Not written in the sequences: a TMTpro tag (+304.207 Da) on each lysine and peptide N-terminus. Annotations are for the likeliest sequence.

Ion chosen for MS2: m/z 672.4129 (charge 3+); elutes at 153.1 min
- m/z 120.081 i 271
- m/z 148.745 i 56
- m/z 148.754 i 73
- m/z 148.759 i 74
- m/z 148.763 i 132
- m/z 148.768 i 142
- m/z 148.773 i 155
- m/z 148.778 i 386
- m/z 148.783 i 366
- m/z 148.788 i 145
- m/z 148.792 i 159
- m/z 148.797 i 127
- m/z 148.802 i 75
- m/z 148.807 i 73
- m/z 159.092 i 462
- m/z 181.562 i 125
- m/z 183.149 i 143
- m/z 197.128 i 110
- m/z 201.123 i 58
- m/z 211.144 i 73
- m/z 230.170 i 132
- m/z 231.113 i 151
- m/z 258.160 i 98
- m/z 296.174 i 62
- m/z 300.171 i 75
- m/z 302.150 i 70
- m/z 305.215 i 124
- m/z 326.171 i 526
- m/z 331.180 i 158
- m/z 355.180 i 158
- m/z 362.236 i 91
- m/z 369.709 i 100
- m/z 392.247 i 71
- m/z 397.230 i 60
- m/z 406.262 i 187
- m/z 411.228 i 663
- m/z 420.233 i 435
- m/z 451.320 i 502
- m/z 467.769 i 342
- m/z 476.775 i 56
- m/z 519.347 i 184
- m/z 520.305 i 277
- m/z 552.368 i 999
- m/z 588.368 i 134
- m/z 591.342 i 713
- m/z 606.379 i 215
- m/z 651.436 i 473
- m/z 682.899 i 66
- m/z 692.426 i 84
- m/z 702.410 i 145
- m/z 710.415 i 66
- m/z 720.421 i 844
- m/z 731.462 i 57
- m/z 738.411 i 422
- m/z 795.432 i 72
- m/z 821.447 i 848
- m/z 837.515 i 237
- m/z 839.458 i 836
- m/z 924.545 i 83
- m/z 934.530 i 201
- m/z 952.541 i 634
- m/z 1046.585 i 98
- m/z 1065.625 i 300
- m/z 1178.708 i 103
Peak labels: [(451.320, "y1 +K"), (552.368, "y2 +T"), (651.436, "y3 +V"), (837.515, "y4 +W"), (392.247, "b1 +S"), (520.305, "b2 +Q"), (591.342, "b3 +A"), (738.411, "b4 +F"), (839.458, "b5 +T"), (952.541, "b6 +L"), (1065.625, "b7 +L"), (1178.708, "b8 +L"), (821.447, "b5-H2O"), (934.530, "b6-H2O"), (710.415, "a4"), (924.545, "a6"), (201.123, "internal-VT"), (300.171, "internal-LW"), (120.081, "immonium F"), (159.092, "immonium W"), (305.215, "tag ion")]
Best match: SQAFTLLLWVTK (almost certain)
Molecular formula: C84[13C]14H157N17[15N]4O23
Mass error: +2.8 ppm
Matched intensity: 50%
Bond coverage: 11 of 11
Stretches of unproven order: none

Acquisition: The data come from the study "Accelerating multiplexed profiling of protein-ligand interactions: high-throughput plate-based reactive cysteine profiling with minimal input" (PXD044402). Source species: Homo sapiens. Proteins were digested with trypsin. Which instrument and fragmentation? Orbitrap Eclipse and HCD.